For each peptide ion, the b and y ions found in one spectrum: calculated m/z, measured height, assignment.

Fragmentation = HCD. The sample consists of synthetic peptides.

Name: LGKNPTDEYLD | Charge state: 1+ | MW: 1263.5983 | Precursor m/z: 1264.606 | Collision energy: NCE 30
413.251=60 b4
611.351=22 b6
726.378=40 b7
852.362=100 y7
855.421=55 b8
1018.484=84 b9
1094.500=16 y9
1131.568=56 b10
$$$$

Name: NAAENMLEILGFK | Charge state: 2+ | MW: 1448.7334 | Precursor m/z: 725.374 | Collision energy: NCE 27
147.113=13 y1
186.087=100 b2
257.124=54 b3
294.181=10 y2
351.203=45 y3
386.167=22 b4
464.287=27 y4
500.210=6 b5
532.794=3 y9 2+
577.371=22 y5
597.315=3 y10 2+
631.250=14 b6
632.834=5 y11 2+
668.352=3 y12 2+
706.413=41 y6
744.334=4 b7
819.497=72 y7
873.377=5 b8
950.538=41 y8
986.461=5 b9
1064.581=83 y9
1099.545=3 b10
1193.623=86 y10
1264.661=93 y11
$$$$

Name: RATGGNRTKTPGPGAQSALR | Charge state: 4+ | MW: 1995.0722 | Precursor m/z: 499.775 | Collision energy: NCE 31
175.119=15 y1
287.669=4 y5 2+
288.203=7 y2
357.194=4 b7 2+
359.240=19 y3
380.879=15 b11 3+
399.886=22 b12 3+
400.225=78 y8 2+
432.237=19 b13 3+
446.272=81 y4
451.244=15 b14 3+
471.765=15 b9 2+
474.924=41 b15 3+
477.262=22 y10 2+
480.607=22 y14 3+
517.610=33 b16 3+
522.289=22 b10 2+
546.620=7 b17 3+
570.299=4 b18 3+
574.331=52 y5
590.319=4 y18 3+
599.326=100 b12 2+
645.368=22 y6
676.363=15 b14 2+
702.389=44 y7
711.882=19 b15 2+
799.442=11 y8
856.464=11 y9
$$$$

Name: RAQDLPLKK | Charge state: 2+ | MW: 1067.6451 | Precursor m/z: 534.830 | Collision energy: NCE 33
147.113=36 y1
275.208=29 y2
292.661=4 b5 2+
341.188=5 b6 2+
388.292=3 y3
471.231=76 b4
485.345=9 y4
584.315=71 b5
598.429=16 y5
681.368=5 b6
794.452=100 b7
922.547=45 b8
$$$$

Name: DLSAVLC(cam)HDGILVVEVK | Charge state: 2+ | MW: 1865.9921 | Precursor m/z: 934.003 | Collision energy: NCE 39
147.113=74 y1
229.118=100 b2
246.181=59 y2
316.150=43 b3
375.224=20 y3
387.187=41 b4
474.292=28 y4
486.256=28 b5
573.361=14 y5
599.340=7 b6
634.837=5 y11 2+
686.445=15 y6
856.550=6 y8
896.429=6 b8
971.577=9 y9
1011.456=12 b9
1068.478=31 b10
1108.636=9 y10
1181.562=45 b11
1268.667=4 y11
1294.646=25 b12
1393.714=8 b13
$$$$

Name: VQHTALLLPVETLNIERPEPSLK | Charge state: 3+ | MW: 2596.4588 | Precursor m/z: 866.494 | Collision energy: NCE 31
147.113=12 y1
228.134=11 b2
260.197=5 y2
347.229=2 y3
365.193=33 b3
413.743=4 y7 2+
438.769=1 b8 2+
444.282=29 y4
466.241=14 b4
487.295=2 b9 2+
534.806=2 y9 2+
537.278=14 b5
591.828=3 y10 2+
648.370=3 y11 2+
650.362=21 b6
670.377=9 y6
698.893=8 y12 2+
763.446=26 b7
765.438=2 b14 2+
812.949=1 y14 2+
826.478=9 y7
861.475=100 y15 2+
876.530=23 b8
918.017=32 y16 2+
955.521=16 y8
964.552=4 b17 2+
974.559=25 y17 2+
1031.101=16 y18 2+
1066.620=21 y19 2+
1068.605=10 y9
1117.144=16 y20 2+
1169.642=1 b21 2+
1182.648=20 y10
1185.673=13 y21 2+
1295.732=8 y11
1396.779=10 y12
1525.822=8 y13
1624.891=2 y14
1721.943=33 y15
$$$$

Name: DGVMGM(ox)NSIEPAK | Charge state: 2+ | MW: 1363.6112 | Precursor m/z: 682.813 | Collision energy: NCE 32
147.113=23 y1
173.056=16 b2
218.150=11 y2
272.124=73 b3
315.203=100 y3
444.245=21 y4
547.254=8 y10 2+
557.329=9 y5
644.361=13 y6
758.404=22 y7
905.440=13 y8
962.461=57 y9
1093.502=34 y10
$$$$

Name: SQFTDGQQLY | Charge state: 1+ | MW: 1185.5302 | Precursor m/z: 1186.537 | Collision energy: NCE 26
182.081=4 y1
216.098=17 b2
295.165=3 y2
363.166=14 b3
423.224=12 y3
464.214=14 b4
551.282=8 y4
579.241=21 b5
608.304=9 y5
636.262=11 b6
723.331=8 y6
764.321=56 b7
824.378=25 y7
892.380=90 b8
971.447=35 y8
1005.464=100 b9
$$$$

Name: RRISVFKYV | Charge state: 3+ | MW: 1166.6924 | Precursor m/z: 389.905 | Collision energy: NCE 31
118.086=13 y1
157.108=2 b2 2+
257.166=5 b4 2+
281.150=7 y2
306.701=9 b5 2+
380.235=20 b6 2+
444.282=100 b7 2+
525.814=3 b8 2+
612.394=6 b5
759.462=6 b6
887.557=2 b7
$$$$

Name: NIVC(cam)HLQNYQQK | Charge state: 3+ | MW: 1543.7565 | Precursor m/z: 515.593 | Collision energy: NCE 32
147.113=26 y1
228.134=37 b2
275.171=22 y2
403.230=7 y3
529.773=71 y8 2+
566.293=15 y4
609.788=100 y9 2+
659.322=89 y10 2+
680.336=30 y5
808.395=44 y6
921.479=47 y7
1058.538=35 y8
$$$$